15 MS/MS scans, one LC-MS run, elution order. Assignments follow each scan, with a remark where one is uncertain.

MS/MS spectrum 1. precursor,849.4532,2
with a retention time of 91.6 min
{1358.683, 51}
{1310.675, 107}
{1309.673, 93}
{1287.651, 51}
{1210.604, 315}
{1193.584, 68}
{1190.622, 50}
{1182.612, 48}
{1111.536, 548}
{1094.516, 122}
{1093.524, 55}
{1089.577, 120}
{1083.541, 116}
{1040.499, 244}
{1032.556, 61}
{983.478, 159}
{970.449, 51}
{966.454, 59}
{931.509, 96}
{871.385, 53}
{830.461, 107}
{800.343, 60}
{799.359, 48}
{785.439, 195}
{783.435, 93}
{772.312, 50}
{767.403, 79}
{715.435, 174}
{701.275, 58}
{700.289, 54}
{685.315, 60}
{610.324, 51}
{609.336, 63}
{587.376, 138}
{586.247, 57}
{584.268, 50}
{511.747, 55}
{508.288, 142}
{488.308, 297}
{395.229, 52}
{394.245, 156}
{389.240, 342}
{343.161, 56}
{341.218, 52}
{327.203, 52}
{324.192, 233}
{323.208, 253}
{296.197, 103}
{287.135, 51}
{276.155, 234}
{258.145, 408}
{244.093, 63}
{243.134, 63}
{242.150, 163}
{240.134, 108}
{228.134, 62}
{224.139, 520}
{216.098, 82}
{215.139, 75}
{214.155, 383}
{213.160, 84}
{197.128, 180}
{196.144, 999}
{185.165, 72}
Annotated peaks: 1111.536 [b12] | 224.139 [b2-H2O] | 258.145 [y2-H2O] | 214.155 [a2] | 389.240 [y3] | 1210.604 [b13] | 488.308 [y4] | 323.208 [b3-H2O] | 1040.499 [b11] | 276.155 [y2] | 324.192 [b3-NH3] | 715.435 [y7] | 242.150 [b2] | 983.478 [b10] | 394.245 [b4-H2O] | 508.288 [b5-H2O] | 587.376 [y5] | 1094.516 [b12-NH3] | 1089.577 [y11] | 1083.541 [a12] | 1310.675 [b14 M+1] | 830.461 [y8] | 931.509 [y9] | 1309.673 [b14] | 213.160 [int(IV)] | 767.403 [b8] | 215.139 [int(LE-CO)] | 185.165 [int(IV-CO)] | 1193.584 [b13-NH3] | 609.336 [b6] | 244.093 [int(DGA)] | 243.134 [int(LE)] | 228.134 [int(GAV)] | 1032.556 [y10] | 966.454 [b10-NH3] | 343.161 [int(T(-h2o)GTT)] | 1093.524 [b12-H2O] | 395.229 [b4-NH3] | 327.203 [int(GAVV)] | 341.218 [b3] | 1182.612 [a13]
Best hit: QIVANT(-h2o)GTTDGAVVLEK
Estimated confidence: 0.60

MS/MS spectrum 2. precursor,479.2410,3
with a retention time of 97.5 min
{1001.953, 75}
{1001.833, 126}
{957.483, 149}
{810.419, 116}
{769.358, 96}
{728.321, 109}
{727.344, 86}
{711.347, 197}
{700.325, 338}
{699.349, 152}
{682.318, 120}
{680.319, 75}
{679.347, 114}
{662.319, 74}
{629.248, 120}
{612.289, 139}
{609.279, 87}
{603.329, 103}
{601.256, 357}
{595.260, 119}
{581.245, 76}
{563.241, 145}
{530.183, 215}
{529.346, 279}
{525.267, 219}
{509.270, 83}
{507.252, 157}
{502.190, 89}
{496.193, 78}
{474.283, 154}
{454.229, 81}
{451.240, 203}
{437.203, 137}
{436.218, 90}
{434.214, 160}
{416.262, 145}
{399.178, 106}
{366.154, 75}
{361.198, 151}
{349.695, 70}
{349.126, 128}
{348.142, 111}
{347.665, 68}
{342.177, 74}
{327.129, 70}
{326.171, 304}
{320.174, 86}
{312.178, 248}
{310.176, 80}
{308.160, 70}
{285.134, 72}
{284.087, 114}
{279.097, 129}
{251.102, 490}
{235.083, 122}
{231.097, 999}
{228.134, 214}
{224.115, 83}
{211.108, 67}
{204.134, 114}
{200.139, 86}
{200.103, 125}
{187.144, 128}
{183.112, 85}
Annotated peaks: -
Best hit: unassigned

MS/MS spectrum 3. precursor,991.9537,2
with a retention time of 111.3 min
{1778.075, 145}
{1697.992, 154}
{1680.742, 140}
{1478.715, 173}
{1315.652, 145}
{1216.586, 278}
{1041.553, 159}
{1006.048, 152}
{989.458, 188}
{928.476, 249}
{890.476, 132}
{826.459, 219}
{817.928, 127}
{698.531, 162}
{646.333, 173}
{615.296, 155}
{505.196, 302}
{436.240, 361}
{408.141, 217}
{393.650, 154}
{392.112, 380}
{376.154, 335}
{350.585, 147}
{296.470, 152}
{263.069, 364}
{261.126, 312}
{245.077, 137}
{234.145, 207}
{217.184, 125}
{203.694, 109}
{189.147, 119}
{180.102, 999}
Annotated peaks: 392.112 [int(M(ox)DE)] | 436.240 [y4] | 376.154 [b3] | 261.126 [b2] | 505.196 [b4] | 1216.586 [y11] | 408.141 [int(DEY)] | 234.145 [y2] | 989.458 [y8] | 1478.715 [y13] | 1315.652 [y12]
Best hit: IM(ox)DEYVAGVSTW(ox)YTTSK
Estimated confidence: 0.40

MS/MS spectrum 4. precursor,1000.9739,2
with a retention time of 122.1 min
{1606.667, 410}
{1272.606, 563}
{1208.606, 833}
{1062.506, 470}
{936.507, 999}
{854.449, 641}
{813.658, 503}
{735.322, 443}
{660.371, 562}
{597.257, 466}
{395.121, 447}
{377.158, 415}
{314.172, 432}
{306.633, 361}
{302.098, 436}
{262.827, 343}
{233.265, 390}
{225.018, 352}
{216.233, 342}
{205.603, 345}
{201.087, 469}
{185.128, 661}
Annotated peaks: 1208.606 [y11-CH4SO] | 185.128 [b2] | 854.449 [y7] | 1272.606 [y11] | 660.371 [y5] | 597.257 [b6-H2O] | 302.098 [int(DEG)] | 314.172 [b3]
Best hit: IAEDEGIAM(ox)EAGHWDLVK with an M+1 precursor
Estimated confidence: 0.85
Formula: C87H134N22O30S | Protein: Sulfite reductase, dissimilatory-type, gamma subunit (dsrC-1, Q8K5F4)

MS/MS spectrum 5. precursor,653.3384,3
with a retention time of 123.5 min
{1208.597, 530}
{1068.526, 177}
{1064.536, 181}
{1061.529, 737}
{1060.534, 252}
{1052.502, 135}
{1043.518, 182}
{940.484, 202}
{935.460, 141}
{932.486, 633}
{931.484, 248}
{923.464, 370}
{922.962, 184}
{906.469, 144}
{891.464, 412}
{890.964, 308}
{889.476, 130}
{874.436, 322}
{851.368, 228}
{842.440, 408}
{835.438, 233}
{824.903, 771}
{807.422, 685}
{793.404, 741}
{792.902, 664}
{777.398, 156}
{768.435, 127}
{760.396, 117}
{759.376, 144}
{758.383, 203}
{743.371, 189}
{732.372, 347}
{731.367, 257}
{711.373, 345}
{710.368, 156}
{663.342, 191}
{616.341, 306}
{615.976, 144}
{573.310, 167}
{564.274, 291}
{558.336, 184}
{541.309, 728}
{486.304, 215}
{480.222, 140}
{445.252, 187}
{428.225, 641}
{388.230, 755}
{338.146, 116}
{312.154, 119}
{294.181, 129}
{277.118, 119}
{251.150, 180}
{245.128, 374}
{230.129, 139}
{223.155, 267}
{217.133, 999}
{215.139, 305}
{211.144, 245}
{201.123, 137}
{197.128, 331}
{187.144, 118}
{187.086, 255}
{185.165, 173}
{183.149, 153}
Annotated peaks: -
Best hit: no peptide assigned

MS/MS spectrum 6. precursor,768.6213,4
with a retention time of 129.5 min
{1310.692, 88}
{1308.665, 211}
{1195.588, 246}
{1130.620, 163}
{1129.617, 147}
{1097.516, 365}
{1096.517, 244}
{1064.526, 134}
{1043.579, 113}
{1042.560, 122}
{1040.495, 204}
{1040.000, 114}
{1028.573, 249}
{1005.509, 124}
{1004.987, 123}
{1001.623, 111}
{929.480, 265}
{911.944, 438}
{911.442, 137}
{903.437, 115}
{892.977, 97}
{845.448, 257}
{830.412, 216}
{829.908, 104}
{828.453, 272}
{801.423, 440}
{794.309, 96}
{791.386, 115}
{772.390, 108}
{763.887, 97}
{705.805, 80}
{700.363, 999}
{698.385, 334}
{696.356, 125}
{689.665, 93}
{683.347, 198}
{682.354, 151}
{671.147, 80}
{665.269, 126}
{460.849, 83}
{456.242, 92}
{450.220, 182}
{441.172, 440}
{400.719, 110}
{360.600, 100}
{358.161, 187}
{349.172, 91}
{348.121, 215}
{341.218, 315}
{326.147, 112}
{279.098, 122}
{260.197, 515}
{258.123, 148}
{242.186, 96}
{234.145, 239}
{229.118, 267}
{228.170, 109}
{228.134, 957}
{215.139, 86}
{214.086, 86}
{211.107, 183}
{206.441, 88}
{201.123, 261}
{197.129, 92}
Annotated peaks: 700.363 [y7] | 260.197 [y2] | 441.172 [int(PGGND)] | 911.944 [y16^2+ M+1] | 698.385 [b7] | 828.453 [y8] | 845.448 [b8] | 1028.573 [y10] | 830.412 [y15^2+ M+1] | 1040.495 [y18^2+ M+1] | 1130.620 [y11 M+1] | 682.354 [y7-H2O] | 1129.617 [y11] | 911.442 [y16^2+] | 1040.000 [y18^2+] | 326.147 [int(PGGN)] | 228.170 [b2] | 772.390 [y14^2+] | 829.908 [y15^2+] | 763.887 [y14-NH3^2+] | 242.186 [y2-H2O]
Best hit: VKGEIGNFM(ox)AWYDYNHTTVKPGGNDIK with an M+1 precursor
Estimated confidence: 0.65
Not ruled out: VKGEIGNFM(ox)AWYDYN(deam)HTTVKPGGNDIK 0.10
Either deamidation, or the instrument picked a heavier isotope.

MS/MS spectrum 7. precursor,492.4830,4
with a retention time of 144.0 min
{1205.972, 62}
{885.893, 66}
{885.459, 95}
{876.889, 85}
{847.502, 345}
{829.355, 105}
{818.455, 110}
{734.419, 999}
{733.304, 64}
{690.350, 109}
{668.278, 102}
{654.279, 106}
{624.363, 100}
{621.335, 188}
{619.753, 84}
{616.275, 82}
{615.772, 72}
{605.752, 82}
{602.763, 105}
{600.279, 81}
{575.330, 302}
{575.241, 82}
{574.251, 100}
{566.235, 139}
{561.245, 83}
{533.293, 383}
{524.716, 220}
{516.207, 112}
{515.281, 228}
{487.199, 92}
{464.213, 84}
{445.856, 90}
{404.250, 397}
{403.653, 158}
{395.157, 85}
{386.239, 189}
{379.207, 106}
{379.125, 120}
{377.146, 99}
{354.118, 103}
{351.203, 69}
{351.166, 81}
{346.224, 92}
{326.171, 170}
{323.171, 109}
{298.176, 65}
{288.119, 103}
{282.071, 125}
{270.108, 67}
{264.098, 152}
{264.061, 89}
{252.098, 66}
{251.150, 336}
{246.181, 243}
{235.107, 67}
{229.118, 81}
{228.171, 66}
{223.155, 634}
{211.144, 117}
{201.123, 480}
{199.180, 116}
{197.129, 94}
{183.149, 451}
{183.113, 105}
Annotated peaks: 404.250 [y4] | 533.293 [y5] | 246.181 [y2] | 515.281 [y5-H2O] | 386.239 [y4-H2O] | 829.355 [y14^2+] | 197.129 [b2] | 487.199 [y8^2+] | 876.889 [y15-H2O^2+] | 600.279 [y10^2+] | 228.171 [y2-H2O] | 885.893 [y15^2+]
Best hit: VPLDNNDLIDTWEGTVK + a calcium ion in place of two protons (+37.947 Da) (site open)
Estimated confidence: 0.40

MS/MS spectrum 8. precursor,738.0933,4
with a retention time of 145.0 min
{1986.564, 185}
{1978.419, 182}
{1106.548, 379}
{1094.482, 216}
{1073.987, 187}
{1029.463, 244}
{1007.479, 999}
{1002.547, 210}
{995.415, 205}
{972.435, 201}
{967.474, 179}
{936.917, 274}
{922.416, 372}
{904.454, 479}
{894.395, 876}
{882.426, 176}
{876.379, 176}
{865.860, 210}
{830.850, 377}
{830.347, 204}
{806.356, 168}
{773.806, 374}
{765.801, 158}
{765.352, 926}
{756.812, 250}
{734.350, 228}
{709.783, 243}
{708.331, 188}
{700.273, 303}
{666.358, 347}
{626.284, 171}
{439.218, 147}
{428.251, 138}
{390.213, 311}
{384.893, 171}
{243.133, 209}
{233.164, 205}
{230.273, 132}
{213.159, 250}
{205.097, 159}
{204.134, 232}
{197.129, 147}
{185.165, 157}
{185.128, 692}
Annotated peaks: 1007.479 [y10] | 765.352 [y8] | 894.395 [y9] | 185.128 [b2] | 1106.548 [y11] | 922.416 [b17^2+] | 390.213 [y3] | 936.917 [y17^2+] | 213.159 [int(IV)] | 204.134 [y2] | 865.860 [b16^2+] | 243.133 [int(EI)] | 972.435 [y18^2+] | 708.331 [y7] | 876.379 [y9-H2O] | 205.097 [int(FG)] | 185.165 [int(IV-CO)]
Best hit: ALFGSNDVTTAHSDYEIVLEGGSSSWGK, carrying a sodium ion in place of a proton (+21.982 Da) at an undetermined site
Estimated confidence: 0.40

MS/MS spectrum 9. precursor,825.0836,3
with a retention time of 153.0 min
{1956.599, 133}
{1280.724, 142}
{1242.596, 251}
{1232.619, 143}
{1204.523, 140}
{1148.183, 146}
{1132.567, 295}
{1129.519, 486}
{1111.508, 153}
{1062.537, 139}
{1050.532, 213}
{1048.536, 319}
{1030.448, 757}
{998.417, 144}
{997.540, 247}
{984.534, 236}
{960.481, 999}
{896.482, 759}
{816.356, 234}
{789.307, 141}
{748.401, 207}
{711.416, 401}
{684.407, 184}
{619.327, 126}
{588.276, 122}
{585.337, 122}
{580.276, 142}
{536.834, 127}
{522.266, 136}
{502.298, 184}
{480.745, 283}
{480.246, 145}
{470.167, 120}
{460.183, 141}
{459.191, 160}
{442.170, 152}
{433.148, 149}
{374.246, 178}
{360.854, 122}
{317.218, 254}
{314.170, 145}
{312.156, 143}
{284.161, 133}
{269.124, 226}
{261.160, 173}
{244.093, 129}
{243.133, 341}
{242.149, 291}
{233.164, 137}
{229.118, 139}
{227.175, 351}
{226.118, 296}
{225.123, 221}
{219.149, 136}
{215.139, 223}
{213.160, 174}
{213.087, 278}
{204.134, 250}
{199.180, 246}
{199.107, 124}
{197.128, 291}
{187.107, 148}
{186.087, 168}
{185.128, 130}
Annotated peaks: 960.481 [y9] | 896.482 [y9-CH4SO] | 1030.448 [b9] | 1129.519 [b10] | 1132.567 [y11] | 242.149 [b2] | 480.745 [y9^2+] | 317.218 [y3] | 1242.596 [b11] | 204.134 [y2] | 816.356 [b7] | 225.123 [b2-NH3] | 748.401 [y7] | 502.298 [y5] | 684.407 [y7-CH4SO] | 459.191 [int(PDVM(ox))] | 1111.508 [b10-H2O] | 187.107 [y2-NH3] | 314.170 [int(VDV)] | 312.156 [int(PDV)] | 1280.724 [y13-CH4SO] | 460.183 [int(N(deam)GWT)] | 522.266 [y10-H2O^2+] | 585.337 [y6-CH4SO]
Best hit: IQN(deam)GWTDVDVIVATPDVM(ox)GQLGK
Estimated confidence: 0.98
Formula: C108H173N27O37S | Protein: Large ribosomal subunit protein uL1 (rplA, Q8KG18)

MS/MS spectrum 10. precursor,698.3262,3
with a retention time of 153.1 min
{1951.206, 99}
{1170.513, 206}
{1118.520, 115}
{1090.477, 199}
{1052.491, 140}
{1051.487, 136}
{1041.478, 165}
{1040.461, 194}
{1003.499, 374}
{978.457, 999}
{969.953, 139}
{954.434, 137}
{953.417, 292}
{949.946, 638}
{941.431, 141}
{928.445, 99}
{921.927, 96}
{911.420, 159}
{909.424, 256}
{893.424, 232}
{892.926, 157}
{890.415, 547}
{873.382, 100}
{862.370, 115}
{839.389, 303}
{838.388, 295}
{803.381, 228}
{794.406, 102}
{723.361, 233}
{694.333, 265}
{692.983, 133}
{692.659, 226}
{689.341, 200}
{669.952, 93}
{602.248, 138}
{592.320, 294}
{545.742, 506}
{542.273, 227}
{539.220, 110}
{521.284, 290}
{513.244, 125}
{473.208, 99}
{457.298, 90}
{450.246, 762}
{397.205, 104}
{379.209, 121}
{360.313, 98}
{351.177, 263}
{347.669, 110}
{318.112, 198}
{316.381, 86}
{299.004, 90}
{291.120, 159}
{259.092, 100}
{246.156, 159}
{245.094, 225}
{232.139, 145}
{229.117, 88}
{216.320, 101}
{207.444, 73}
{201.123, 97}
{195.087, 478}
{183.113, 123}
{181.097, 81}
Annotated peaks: 978.457 [y17^2+] | 949.946 [y16^2+] | 890.415 [y7] | 545.742 [b10^2+] | 195.087 [b2] | 1003.499 [y8] | 893.424 [y15^2+ M+1] | 803.381 [y6] | 542.273 [y4] | 692.659 [precursor-NH3^3+] | 689.341 [y5] | 1090.477 [b10] | 291.120 [b3-H2O] | 892.926 [y15^2+] | 232.139 [y2] | 941.431 [y16-NH3^2+] | 969.953 [y17-NH3^2+] | 183.113 [int(IS-H2O)] | 379.209 [y3] | 1118.520 [y9] | 862.370 [b8] | 873.382 [y7-NH3] | 201.123 [int(IS)] | 229.117 [int(LD)]
Best hit: HGNTETISLDISNFYFGR plus a sodium ion in place of a proton (+21.982 Da), site not determined
Estimated confidence: 0.90
Protein: Uncharacterized protein (CT1804, Q8KBI3)

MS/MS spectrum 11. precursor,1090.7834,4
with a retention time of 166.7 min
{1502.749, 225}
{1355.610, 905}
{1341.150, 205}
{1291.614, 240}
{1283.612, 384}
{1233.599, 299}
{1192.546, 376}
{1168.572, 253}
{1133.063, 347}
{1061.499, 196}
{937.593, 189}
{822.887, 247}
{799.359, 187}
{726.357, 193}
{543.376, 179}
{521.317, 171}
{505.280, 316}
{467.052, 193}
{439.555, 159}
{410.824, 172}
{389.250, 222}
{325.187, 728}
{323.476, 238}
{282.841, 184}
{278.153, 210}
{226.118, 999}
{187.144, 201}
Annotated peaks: 226.118 [int(PQ)] | 1355.610 [b12] | 325.187 [int(PQV)] | 1283.612 [y23^2+] | 1192.546 [b11] | 1133.063 [y20^2+] | 505.280 [y4] | 1168.572 [y21^2+] | 1291.614 [b12-CH4SO] | 278.153 [y2] | 187.144 [a2] | 1061.499 [b10] | 726.357 [b7]
Best hit: TIM(ox)GGIHSTFMYPQVLTEAPETDYVVRGEGEEVTVNLMK with an M+2 precursor
Estimated confidence: 0.55

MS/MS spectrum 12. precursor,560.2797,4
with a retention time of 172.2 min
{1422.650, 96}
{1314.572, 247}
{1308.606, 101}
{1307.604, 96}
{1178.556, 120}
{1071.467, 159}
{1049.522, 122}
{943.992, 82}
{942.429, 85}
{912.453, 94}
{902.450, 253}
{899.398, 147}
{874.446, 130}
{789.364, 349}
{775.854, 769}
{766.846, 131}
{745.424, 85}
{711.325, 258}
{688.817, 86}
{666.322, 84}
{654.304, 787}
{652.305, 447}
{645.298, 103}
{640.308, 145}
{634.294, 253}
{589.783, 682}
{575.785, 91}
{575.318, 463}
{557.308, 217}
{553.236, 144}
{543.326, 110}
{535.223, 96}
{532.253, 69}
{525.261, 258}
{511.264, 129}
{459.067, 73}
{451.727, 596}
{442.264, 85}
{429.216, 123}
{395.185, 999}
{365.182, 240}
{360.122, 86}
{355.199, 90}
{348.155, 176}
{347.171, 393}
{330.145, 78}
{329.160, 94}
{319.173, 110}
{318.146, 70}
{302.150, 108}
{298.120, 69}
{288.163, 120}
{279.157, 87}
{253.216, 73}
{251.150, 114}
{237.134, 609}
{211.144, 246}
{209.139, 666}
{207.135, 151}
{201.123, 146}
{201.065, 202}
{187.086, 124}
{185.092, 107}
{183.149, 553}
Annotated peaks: 395.185 [b7^2+] | 654.304 [b11^2+] | 775.854 [b13^2+] | 589.783 [b10^2+] | 209.139 [a2] | 237.134 [b2] | 451.727 [b8^2+] | 183.149 [int(LP-CO)] | 575.318 [y4] | 652.305 [b6] | 347.171 [y2-H2O] | 789.364 [b7] | 525.261 [b9^2+] | 902.450 [b8] | 634.294 [b6-H2O] | 211.144 [int(LP)] | 365.182 [y2] | 557.308 [y4-H2O] | 348.155 [y2-NH3] | 553.236 [b5] | 766.846 [b13-H2O^2+] | 429.216 [int(PIW(diox))] | 1049.522 [b9] | 288.163 [y4^2+] | 1178.556 [b10] | 251.150 [int(HL)] | 645.298 [b11-H2O^2+] | 1308.606 [b11 M+1] | 1307.604 [b11] | 535.223 [b5-H2O] | 745.424 [y6] | 318.146 [b6-NH3^2+]
Best hit: HVDNSVHLFEEWGLPIW(diox)K
Estimated confidence: 0.90
Formula: C105H148N26O29 | Protein: Adenylylsulfate reductase, alpha subunit (apsA, Q8KE27)

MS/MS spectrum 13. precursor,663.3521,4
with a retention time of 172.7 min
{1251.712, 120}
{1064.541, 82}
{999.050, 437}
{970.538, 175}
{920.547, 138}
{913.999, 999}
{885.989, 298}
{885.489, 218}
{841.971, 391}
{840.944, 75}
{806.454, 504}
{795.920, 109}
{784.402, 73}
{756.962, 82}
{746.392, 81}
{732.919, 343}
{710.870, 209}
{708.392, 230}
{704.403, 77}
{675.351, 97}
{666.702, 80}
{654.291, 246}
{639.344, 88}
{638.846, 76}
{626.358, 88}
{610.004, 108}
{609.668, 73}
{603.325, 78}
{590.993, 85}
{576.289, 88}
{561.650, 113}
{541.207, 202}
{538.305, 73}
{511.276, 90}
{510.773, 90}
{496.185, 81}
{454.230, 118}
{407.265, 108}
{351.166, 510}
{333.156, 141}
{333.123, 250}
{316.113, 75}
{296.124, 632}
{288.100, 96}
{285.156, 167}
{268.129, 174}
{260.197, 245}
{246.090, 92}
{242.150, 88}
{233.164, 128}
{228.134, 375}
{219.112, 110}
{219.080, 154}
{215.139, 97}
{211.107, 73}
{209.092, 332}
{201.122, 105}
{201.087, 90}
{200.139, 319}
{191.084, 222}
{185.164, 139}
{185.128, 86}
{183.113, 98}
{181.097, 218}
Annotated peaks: 913.999 [y17^2+] | 296.124 [b3] | 806.454 [y14^2+] | 999.050 [y19^2+] | 841.971 [y15^2+] | 228.134 [int(NL)] | 732.919 [y13^2+] | 209.092 [b2] | 200.139 [int(NL-CO)] | 885.989 [y16^2+ M+1] | 333.123 [int(SMN)] | 654.291 [b6] | 260.197 [y2] | 708.392 [y6] | 191.084 [b2-H2O] | 181.097 [a2] | 885.489 [y16^2+] | 541.207 [b5] | 970.538 [y18^2+] | 268.129 [a3] | 285.156 [int(NLG)] | 219.080 [int(SM)] | 920.547 [y8] | 1251.712 [y11] | 561.650 [y15^3+] | 219.112 [int(AF)] | 610.004 [y17^3+ M+1] | 407.265 [y3] | 201.122 [int(VT)] | 183.113 [int(VT-H2O)] | 246.090 [int(MN)] | 201.087 [int(EA)] | 626.358 [y11^2+] | 704.403 [y12^2+] | 609.668 [y17^3+]
Best hit: (pyro)-EPSMNLGLGSAFGRPPHLVTEAFLK
Estimated confidence: 0.65

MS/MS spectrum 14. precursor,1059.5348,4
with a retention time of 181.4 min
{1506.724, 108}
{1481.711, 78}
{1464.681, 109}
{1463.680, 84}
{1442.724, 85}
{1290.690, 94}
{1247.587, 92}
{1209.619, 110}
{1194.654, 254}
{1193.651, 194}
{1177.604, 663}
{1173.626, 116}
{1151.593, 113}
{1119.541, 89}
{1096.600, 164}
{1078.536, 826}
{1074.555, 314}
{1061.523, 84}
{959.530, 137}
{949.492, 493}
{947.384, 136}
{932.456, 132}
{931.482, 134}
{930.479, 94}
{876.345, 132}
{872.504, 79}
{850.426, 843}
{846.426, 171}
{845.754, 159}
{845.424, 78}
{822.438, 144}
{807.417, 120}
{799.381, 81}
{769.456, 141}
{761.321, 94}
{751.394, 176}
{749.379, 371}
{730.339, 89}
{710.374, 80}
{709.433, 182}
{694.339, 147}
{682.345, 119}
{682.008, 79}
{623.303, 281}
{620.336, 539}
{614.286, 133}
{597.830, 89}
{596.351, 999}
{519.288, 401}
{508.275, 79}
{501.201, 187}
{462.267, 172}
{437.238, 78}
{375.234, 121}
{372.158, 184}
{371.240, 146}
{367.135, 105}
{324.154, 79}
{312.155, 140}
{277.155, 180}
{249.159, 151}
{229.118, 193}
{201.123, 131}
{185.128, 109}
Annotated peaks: 1194.654 [y11 M+1] | 1193.651 [y11] | 1096.600 [y10] | 769.456 [y7] | 931.482 [b8 M+1] | 1209.619 [b22^2+] | 367.135 [b3] | 930.479 [b8] | 799.381 [b7-H2O]
Best hit: NDHIHSILPTGHGLLHDGQIVYDMVYNPPETPLLAEAR with an M+2 precursor
Estimated confidence: 0.55

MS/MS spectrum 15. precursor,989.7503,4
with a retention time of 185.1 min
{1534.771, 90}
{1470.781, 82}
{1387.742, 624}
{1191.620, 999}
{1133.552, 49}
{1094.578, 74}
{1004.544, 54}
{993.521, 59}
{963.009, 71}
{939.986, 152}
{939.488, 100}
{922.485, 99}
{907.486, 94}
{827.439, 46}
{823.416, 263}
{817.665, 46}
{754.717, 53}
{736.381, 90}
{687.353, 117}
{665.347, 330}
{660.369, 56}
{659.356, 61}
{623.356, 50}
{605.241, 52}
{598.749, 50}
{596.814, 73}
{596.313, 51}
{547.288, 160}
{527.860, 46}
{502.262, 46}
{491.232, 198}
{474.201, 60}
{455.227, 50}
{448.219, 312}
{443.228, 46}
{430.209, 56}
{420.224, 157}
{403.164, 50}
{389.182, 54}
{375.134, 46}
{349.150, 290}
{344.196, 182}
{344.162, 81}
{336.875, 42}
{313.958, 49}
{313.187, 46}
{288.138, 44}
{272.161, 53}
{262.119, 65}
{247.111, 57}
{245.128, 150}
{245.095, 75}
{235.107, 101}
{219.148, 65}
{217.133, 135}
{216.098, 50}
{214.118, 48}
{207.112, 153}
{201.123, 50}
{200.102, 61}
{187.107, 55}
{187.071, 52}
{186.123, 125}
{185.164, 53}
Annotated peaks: 1191.620 [y11] | 1387.742 [y13] | 665.347 [y5] | 448.219 [b4] | 349.150 [b3] | 823.416 [y7] | 491.232 [int(PFVM(ox))] | 344.196 [int(PFV)] | 547.288 [b5] | 420.224 [a4] | 207.112 [a2] | 939.986 [y17^2+ M+1] | 245.128 [int(PF)] | 217.133 [int(PF-CO)] | 186.123 [int(NV-CO)] | 687.353 [int(PFVM(ox)PV)] | 235.107 [b2] | 939.488 [y17^2+] | 922.485 [y8] | 907.486 [y17-CH4SO^2+] | 736.381 [y6] | 1534.771 [y14] | 1470.781 [y14-CH4SO] | 344.162 [int(VM(ox)P)] | 245.095 [int(M(ox)P)] | 1094.578 [y10] | 596.814 [y11^2+ M+1] | 262.119 [int(FN)] | 200.102 [int(AQ)] | 993.521 [y9] | 247.111 [int(VM(ox))] | 430.209 [b4-H2O] | 660.369 [b6] | 187.107 [int(VS)] | 272.161 [int(SIA)] | 187.071 [int(AD)] | 596.313 [y11^2+] | 201.123 [int(SI)] | 216.098 [int(QS)] | 403.164 [int(DGMV)] | 1133.552 [b11] | 214.118 [int(NV)] | 375.134 [int(ADGM)] | 313.187 [int(NVV)] | 288.138 [int(GMV)]
Best hit: SFNVVIADGMVMAQSIASGAQPFVM(ox)PVPTAVSAPQQHR with an M+1 precursor
Estimated confidence: 0.85
Formula: C173H276N48O52S3 | Protein: Oxaloacetate decarboxylase, alpha subunit (oadA, Q8KE56)

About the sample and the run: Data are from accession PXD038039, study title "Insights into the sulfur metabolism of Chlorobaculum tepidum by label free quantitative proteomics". This one is from Chlorobaculum tepidum TLS. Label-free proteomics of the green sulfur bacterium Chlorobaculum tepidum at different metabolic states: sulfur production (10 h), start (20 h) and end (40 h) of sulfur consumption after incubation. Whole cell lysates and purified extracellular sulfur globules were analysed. Recorded for this sample: material: whole cell lysate; time: 20 hours post incubation. Digestion of the proteins employed trypsin. Ions fragmented via HCD.